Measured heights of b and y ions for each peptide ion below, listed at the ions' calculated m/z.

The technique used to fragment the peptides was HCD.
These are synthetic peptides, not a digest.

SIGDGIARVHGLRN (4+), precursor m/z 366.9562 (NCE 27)
[201.1234, 9] "b2"
[298.6668, 6] "y5^2"
[345.8772, 4] "y9^3"
[348.2010, 1] "y6^2"
[364.8843, 25] "y10^3"
[402.2459, 2] "y3"
[403.2267, 18] "y11^3"
[422.2338, 28] "y12^3"
[426.2516, 7] "y7^2"
[459.2674, 21] "y4"
[461.7701, 88] "y8^2"
[518.3121, 16] "y9^2"
[546.8229, 100] "y10^2"
[596.3263, 6] "y5"
[604.3364, 6] "y11^2"
[632.8471, 17] "y12^2"
[695.3947, 2] "y6"

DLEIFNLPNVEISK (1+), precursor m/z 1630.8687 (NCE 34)
[229.1183, 14] "b2"
[234.1448, 4] "y2"
[347.2289, 7] "y3"
[358.1609, 54] "b3"
[471.2449, 28] "b4"
[476.2715, 9] "y4"
[575.3399, 7] "y5"
[618.3134, 14] "b5"
[689.3828, 2] "y6"
[732.3563, 15] "b6"
[786.4356, 100] "y7"
[845.4404, 23] "b7"
[899.5197, 11] "y8"
[1013.5626, 4] "y9"
[1160.6310, 3] "y10"

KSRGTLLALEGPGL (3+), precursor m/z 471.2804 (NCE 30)
[132.1019, 48] "y1"
[189.1234, 15] "y2"
[286.1761, 65] "y3"
[322.1979, 4] "b6^2"
[343.1976, 22] "y4"
[372.2354, 2] "b3"
[378.7400, 14] "b7^2"
[414.2585, 69] "b8^2"
[470.8005, 68] "b9^2"
[535.3218, 29] "b10^2"
[563.8326, 100] "b11^2"
[612.3589, 10] "b12^2"
[640.8697, 34] "b13^2"
[643.3886, 8] "b6"
[756.4727, 18] "b7"
[827.5098, 38] "b8"
[940.5938, 10] "b9"
[1069.6365, 8] "b10"
[1126.6578, 10] "b11"

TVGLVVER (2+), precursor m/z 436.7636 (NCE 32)
[175.1190, 13] "y1"
[201.1234, 13] "b2"
[258.1448, 8] "b3"
[304.1616, 2] "y2"
[403.2299, 8] "y3"
[502.2984, 16] "y4"
[615.3824, 5] "y5"
[672.4039, 100] "y6"
[771.4723, 3] "y7"

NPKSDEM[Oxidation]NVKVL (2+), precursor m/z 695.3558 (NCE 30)
[132.1019, 21] "y1"
[212.1030, 13] "b2"
[231.1703, 26] "y2"
[340.1979, 16] "b3"
[359.2653, 57] "y3"
[409.6711, 11] "b7^2"
[427.2299, 13] "b4"
[458.3337, 8] "y4"
[466.6925, 36] "b8^2"
[516.2267, 10] "b9^2"
[542.2569, 10] "b5"
[580.2742, 22] "b10^2"
[589.8079, 42] "y10^2"
[629.8085, 100] "b11^2"
[638.3343, 41] "y11^2"
[671.2995, 8] "b6"
[719.4120, 6] "y6"
[818.3349, 13] "b7"
[932.3778, 26] "b8"
[1031.4463, 67] "b9"
[1050.5135, 24] "y9"
[1159.5413, 13] "b10"
[1178.6085, 11] "y10"

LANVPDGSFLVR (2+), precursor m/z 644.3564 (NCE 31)
[175.1190, 4] "y1"
[185.1284, 10] "b2"
[299.1714, 43] "b3"
[398.2398, 5] "b4"
[445.7402, 9] "y8^2"
[678.3933, 17] "y6"
[793.4203, 5] "y7"
[890.4730, 100] "y8"
[989.5414, 4] "y9"
[1103.5844, 4] "y10"

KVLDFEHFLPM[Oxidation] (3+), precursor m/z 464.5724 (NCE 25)
[166.0532, 30] "y1"
[228.1707, 2] "b2"
[263.1060, 65] "y2"
[435.2294, 35] "b7^2"
[456.2816, 5] "b4"
[508.7636, 67] "b8^2"
[565.3057, 100] "b9^2"
[603.3501, 2] "b5"
[613.8320, 10] "b10^2"
[732.3926, 4] "b6"
[789.3600, 4] "y6"
[869.4516, 11] "b7"
[1016.5200, 4] "b8"
[1129.6040, 3] "b9"

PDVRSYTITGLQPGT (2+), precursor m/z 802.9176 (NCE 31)
[120.0655, 1] "y1"
[177.0870, 5] "y2"
[213.0870, 2] "b2"
[274.1397, 100] "y3"
[402.1983, 4] "y4"
[466.7455, 2] "b8^2"
[468.2565, 2] "b4"
[517.2693, 3] "b9^2"
[545.7800, 10] "b10^2"
[555.2885, 2] "b5"
[602.3220, 3] "b11^2"
[666.3513, 3] "b12^2"
[718.3519, 2] "b6"
[819.3995, 4] "b7"
[932.4836, 8] "b8"
[1033.5312, 4] "b9"
[1090.5527, 12] "b10"
[1203.6368, 14] "b11"
[1331.6954, 46] "b12"

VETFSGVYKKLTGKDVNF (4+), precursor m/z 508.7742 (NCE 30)
[166.0863, 94] "y1"
[229.1183, 85] "b2"
[280.1292, 12] "y2"
[330.1660, 6] "b3"
[379.1976, 3] "y3"
[438.2468, 2] "y11^3"
[447.2400, 3] "y8^2"
[471.2697, 1] "y12^3"
[490.2768, 3] "y13^3"
[511.2875, 5] "y9^2"
[513.6241, 5] "b14^3"
[519.2875, 7] "y14^3"
[568.3103, 19] "y15^3"
[570.3084, 1] "b10^2"
[575.3350, 7] "y10^2"
[584.9892, 3] "b16^3"
[601.9929, 40] "y16^3"
[621.2878, 4] "b6"
[622.3195, 3] "y5"
[623.0035, 2] "b17^3"
[645.0070, 10] "y17^3"
[656.8666, 20] "y11^2"
[679.3409, 10] "y6"
[705.8850, 3] "b13^2"
[706.4008, 7] "y12^2"
[734.9116, 26] "y13^2"
[769.9325, 27] "b14^2"
[778.4276, 100] "y14^2"
[780.3887, 19] "y7"
[827.4460, 4] "b15^2"
[851.9618, 23] "y15^2"
[876.9802, 5] "b16^2"
[893.4727, 10] "y8"
[902.4856, 3] "y16^2"
[1021.5677, 5] "y9"
[1149.6626, 2] "y10"

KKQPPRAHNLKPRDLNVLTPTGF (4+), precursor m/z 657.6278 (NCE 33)
[129.1022, 41] "b2^2"
[166.0863, 100] "y1"
[223.1077, 82] "y2"
[257.1972, 16] "b2"
[324.1554, 15] "y3"
[368.2348, 6] "b6^2"
[385.2558, 18] "b3"
[421.2082, 75] "y4"
[472.2829, 2] "b8^2"
[522.2559, 9] "y5"
[529.3043, 3] "b9^2"
[585.8464, 4] "b10^2"
[632.0342, 20] "b16^3"
[649.8939, 5] "b11^2"
[665.0571, 51] "b17^3"
[702.7518, 45] "b18^3"
[736.4343, 50] "b19^3"
[768.7852, 2] "b20^3"
[802.4678, 3] "b21^3"
[821.4749, 1] "b22^3"
[833.9843, 2] "b14^2"
[890.5263, 6] "b15^2"
[947.5477, 14] "b16^2"
[997.0820, 23] "b17^2"
[1053.6240, 18] "b18^2"
[1104.1478, 7] "b19^2"

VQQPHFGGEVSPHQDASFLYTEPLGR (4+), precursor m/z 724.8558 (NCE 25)
[175.1190, 1] "y1"
[221.6423, 15] "y4^2"
[228.1343, 8] "b2"
[232.1404, 5] "y2"
[336.6874, 5] "y6^2"
[345.2245, 3] "y3"
[356.1928, 4] "b3"
[418.2191, 13] "y7^2"
[442.2773, 100] "y4"
[474.7611, 2] "y8^2"
[571.3198, 33] "y5"
[572.2692, 1] "b16^3"
[590.3045, 1] "b5"
[601.2799, 3] "b17^3"
[650.3027, 2] "b18^3"
[672.3675, 71] "y6"
[687.9974, 4] "b19^3"
[737.3729, 2] "b6"
[742.3519, 2] "b20^3"
[764.8682, 2] "b14^2"
[776.0344, 5] "b21^3"
[822.3817, 3] "b15^2"
[835.4308, 43] "y7"
[847.7434, 2] "y23^3"
[857.9003, 7] "b16^2"
[890.4296, 3] "y24^3"
[901.4163, 21] "b17^2"
[948.5149, 5] "y8"
[974.9504, 60] "b18^2"
[980.4584, 1] "b9"
[1023.5000, 3] "y18^2"
[1031.4926, 63] "b19^2"
[1079.5269, 1] "b10"
[1113.0242, 12] "b20^2"
[1163.5480, 2] "b21^2"
[1166.5588, 1] "b11"
[1228.0693, 2] "b22^2"

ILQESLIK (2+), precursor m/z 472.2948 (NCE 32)
[147.1128, 16] "y1"
[227.1754, 24] "b2"
[260.1969, 18] "y2"
[355.2340, 4] "b3"
[373.2809, 9] "y3"
[415.7527, 17] "y7^2"
[460.3130, 28] "y4"
[571.3086, 16] "b5"
[589.3555, 36] "y5"
[684.3926, 3] "b6"
[717.4141, 100] "y6"
[830.4982, 64] "y7"